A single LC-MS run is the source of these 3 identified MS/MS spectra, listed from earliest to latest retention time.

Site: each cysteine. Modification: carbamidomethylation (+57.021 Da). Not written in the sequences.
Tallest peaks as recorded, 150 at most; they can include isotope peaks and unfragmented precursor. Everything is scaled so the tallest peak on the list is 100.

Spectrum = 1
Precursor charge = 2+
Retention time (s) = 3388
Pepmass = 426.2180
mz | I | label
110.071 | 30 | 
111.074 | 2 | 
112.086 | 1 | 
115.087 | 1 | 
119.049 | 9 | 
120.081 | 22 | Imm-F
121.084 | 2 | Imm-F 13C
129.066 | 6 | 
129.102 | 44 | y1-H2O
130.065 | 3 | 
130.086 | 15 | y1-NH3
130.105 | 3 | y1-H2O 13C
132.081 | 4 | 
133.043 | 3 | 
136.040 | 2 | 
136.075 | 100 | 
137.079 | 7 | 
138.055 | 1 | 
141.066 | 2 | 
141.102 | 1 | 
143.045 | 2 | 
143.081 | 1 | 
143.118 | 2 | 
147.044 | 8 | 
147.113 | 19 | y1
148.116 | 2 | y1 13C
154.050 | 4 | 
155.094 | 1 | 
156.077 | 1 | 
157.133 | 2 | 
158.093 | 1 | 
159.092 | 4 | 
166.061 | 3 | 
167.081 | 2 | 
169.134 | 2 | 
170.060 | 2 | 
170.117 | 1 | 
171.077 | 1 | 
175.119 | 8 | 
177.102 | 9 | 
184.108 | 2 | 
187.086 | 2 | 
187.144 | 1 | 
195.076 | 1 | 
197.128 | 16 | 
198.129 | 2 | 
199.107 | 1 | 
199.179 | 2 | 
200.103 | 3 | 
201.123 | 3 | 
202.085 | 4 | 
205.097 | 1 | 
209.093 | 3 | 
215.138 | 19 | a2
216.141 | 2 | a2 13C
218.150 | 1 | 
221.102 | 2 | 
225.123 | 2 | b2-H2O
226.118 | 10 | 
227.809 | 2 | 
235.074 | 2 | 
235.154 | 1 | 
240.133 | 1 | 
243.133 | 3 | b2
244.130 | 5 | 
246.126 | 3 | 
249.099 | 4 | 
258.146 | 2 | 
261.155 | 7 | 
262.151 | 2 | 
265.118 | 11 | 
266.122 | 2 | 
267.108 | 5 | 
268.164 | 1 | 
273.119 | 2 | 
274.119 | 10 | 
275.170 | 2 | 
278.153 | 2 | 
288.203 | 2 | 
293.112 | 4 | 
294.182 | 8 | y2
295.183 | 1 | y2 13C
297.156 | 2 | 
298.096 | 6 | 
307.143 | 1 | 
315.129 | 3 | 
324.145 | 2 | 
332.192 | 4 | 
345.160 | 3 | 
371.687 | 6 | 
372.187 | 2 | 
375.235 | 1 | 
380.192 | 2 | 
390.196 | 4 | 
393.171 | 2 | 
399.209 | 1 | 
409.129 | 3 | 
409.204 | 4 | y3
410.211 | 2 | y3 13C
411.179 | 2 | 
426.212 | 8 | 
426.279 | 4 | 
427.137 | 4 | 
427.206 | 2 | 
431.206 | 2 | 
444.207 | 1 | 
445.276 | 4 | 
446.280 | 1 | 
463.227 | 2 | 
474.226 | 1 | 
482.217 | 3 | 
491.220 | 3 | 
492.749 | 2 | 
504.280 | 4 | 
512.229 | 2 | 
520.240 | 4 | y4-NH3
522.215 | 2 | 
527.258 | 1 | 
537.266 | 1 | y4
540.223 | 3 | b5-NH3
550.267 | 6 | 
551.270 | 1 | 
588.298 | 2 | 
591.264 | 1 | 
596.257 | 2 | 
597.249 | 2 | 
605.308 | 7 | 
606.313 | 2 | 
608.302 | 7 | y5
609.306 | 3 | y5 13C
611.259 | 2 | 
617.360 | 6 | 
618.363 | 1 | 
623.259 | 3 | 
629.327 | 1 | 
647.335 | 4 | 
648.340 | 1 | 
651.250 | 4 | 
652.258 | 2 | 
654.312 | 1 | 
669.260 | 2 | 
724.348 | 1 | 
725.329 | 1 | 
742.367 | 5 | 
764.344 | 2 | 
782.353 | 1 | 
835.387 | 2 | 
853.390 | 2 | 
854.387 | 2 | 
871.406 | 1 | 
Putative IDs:
- EIAQDFK via the M+1 peak [0.85]
Share of listed intensity explained: 25%
Cleavages seen: 5 of 6
Measured neutral mass: 850.421 Da (M+1 peak)
Looks chimeric with: YEIEHCLANK [z=3] - y2 261.16, b2 293.11, y3 332.19, y4 445.28, y5 605.31, y6 742.37, y7 871.41

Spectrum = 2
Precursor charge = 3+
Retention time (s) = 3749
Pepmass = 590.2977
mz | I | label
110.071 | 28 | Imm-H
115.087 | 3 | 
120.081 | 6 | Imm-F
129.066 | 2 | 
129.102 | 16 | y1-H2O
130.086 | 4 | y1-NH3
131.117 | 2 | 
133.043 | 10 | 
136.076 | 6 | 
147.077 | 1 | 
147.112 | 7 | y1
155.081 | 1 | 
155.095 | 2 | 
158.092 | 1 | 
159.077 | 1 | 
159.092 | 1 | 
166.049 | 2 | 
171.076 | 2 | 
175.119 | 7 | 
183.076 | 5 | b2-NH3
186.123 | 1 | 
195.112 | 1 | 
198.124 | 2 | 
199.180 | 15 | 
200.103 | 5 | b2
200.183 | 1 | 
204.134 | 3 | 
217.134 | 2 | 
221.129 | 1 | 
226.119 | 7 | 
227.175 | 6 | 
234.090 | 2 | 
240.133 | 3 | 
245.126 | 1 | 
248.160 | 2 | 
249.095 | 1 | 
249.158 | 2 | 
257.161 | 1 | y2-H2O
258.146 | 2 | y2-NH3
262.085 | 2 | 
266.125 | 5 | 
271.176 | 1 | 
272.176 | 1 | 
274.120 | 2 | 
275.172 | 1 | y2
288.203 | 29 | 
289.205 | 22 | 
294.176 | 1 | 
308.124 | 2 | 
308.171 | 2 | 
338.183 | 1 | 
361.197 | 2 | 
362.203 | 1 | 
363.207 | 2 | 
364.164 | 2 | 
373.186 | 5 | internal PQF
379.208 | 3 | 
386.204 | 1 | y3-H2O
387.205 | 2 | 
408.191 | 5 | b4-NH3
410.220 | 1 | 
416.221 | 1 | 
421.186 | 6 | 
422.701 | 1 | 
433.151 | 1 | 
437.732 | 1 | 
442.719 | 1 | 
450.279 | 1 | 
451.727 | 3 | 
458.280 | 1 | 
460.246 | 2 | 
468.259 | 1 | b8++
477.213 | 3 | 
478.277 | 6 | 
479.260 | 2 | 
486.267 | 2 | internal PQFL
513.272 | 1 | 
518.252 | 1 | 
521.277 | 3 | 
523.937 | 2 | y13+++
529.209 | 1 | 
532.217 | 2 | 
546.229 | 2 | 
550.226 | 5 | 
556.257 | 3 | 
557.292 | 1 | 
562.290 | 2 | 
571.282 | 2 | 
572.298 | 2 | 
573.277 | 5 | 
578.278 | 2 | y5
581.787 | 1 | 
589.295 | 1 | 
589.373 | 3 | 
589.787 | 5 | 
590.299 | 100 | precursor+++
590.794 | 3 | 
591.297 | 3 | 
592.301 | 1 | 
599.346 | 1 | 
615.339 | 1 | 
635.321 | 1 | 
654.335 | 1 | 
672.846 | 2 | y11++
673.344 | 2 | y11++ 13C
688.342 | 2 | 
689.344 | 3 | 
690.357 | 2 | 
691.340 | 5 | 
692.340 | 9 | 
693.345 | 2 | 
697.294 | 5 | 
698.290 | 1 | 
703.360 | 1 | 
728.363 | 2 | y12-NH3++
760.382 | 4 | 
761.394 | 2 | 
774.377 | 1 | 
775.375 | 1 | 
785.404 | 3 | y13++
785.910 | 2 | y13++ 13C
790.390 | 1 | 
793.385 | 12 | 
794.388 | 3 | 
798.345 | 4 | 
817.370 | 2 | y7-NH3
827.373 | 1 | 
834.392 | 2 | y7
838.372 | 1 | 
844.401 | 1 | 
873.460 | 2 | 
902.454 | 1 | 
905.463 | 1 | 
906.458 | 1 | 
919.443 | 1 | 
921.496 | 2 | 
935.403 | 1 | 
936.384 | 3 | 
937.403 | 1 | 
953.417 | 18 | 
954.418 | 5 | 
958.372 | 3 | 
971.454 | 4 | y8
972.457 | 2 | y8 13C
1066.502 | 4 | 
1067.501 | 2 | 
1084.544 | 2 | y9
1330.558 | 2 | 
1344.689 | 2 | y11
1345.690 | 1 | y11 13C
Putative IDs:
- AQPQFLIHQQSSEQK [0.90]
Share of listed intensity explained: 37%
Cleavages seen: 8 of 14
Measured neutral mass: 1767.871 Da
Looks chimeric with: HQLVHTGEKPFQCTFEGCGK [z=4] - y2 204.13, b2 266.13, y3 364.16, b3 379.21, y4 421.19, b4 478.28, y5 550.23, b5 615.34, y6 697.29, y7 798.35, y8 958.37, y11 1330.56

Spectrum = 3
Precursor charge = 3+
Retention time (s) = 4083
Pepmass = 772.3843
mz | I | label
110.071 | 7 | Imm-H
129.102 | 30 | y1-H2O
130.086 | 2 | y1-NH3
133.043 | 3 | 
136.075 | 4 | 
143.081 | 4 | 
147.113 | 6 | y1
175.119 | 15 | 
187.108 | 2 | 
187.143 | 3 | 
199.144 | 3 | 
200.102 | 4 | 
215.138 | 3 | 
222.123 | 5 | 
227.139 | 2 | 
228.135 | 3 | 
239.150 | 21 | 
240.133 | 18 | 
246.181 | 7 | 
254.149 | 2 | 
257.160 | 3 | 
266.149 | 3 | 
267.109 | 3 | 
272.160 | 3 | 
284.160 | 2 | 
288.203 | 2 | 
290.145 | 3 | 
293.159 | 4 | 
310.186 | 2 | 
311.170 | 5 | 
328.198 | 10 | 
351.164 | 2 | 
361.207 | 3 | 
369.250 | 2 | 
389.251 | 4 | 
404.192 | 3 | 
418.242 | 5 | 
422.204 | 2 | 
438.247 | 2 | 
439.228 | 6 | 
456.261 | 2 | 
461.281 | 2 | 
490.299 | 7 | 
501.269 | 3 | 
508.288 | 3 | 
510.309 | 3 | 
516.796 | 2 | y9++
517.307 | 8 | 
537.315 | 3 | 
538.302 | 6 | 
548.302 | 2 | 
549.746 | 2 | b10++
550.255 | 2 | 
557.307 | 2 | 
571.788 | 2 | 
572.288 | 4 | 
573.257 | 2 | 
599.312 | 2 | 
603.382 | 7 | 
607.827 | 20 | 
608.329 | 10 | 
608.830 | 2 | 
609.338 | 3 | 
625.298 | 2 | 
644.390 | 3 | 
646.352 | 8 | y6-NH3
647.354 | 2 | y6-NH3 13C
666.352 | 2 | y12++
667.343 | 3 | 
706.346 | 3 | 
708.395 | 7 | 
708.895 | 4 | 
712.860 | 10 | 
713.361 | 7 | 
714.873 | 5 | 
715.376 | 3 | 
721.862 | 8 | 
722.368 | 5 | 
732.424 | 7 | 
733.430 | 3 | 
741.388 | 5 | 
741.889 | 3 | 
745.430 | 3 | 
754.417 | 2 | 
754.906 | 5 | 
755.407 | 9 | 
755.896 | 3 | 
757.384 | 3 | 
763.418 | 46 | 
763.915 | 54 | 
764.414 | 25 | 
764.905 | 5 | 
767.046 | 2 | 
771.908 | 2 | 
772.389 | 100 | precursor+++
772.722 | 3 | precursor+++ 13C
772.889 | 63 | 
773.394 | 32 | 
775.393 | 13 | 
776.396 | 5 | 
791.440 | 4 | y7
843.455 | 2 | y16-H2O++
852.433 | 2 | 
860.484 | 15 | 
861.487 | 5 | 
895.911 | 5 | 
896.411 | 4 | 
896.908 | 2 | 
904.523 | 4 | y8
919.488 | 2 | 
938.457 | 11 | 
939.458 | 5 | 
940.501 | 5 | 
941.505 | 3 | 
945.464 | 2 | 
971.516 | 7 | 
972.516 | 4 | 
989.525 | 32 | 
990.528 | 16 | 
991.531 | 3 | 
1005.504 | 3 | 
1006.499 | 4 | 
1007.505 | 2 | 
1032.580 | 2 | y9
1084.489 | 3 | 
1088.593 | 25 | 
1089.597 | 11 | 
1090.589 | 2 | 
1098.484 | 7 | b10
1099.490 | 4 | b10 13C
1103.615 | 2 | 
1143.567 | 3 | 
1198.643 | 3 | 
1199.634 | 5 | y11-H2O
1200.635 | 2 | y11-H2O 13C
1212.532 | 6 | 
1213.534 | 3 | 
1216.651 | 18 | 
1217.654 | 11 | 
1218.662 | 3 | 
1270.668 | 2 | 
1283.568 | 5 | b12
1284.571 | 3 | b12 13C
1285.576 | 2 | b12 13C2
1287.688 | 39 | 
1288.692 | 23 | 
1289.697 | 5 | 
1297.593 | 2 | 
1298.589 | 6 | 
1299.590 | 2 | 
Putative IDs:
- TEHPM[+15.9949]IGTTNQGQIQTNVTTK [0.90]
Share of listed intensity explained: 18%
Cleavages seen: 6 of 20
Measured neutral mass: 2314.131 Da
Looks chimeric with: QKAQVEQELTTLR [z=2] - y1 175.12, b2 257.16, y2 288.20, b3 328.20, y3 389.25, b4 456.26, y4 490.30, y5 603.38, y6 732.42, y7 860.48, y8 989.53

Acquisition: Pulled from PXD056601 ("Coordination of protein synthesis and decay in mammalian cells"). Origin (species): Mus musculus. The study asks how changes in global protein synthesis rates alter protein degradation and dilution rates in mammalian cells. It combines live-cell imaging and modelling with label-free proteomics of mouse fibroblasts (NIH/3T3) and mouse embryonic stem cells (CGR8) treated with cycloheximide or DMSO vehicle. Peptides were produced with trypsin as the protease. The instrument was Orbitrap Exploris 480, and the fragmentation method was HCD.